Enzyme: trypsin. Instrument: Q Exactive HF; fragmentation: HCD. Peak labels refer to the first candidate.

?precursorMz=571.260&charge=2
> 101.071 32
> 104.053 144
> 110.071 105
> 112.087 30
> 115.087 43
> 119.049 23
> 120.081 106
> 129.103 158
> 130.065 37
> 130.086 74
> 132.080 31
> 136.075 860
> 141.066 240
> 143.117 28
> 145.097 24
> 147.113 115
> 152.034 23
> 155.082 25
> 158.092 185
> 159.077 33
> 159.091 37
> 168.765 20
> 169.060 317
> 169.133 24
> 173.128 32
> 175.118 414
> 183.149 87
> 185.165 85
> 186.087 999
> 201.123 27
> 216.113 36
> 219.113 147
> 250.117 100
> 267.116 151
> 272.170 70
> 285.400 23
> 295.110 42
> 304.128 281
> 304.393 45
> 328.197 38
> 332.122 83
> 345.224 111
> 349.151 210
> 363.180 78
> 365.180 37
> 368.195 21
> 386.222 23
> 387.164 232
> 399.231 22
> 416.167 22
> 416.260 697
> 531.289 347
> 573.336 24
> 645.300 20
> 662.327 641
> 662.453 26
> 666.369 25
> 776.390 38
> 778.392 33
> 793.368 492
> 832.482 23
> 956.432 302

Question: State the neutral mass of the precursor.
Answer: 1140.505 Da, from (m/z − 1.00728) × 2.

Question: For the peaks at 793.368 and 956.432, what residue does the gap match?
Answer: Between the peaks lies a gap of 163.064, matching tyrosine (Y), for which the residue mass is 163.063.

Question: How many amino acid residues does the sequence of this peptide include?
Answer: It contains 10 residues.

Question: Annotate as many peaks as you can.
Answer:
ion	m/z
y1	175.118
y3	345.224
y4	416.260
y5	531.289
y6	662.327
y7	793.368
y8	956.432
b2	186.087
b3	349.151
y3-NH3	328.197
y4-NH3	399.231
y6-NH3	645.300
b2-NH3	169.060
b3-NH3	332.122
a2	158.092
int. YM-CO	267.116
int. YM	295.110
imm M	104.053
imm R-NH3	112.087
imm Y	136.075

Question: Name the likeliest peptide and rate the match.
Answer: ANYMMDAGLR
Posterior probability: 99%
Also possible: none

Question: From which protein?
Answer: Uncharacterized protein (PCOR1329_LOCUS73896, A0ABN9XB44, Prorocentrum cordatum), residues 35 to 44.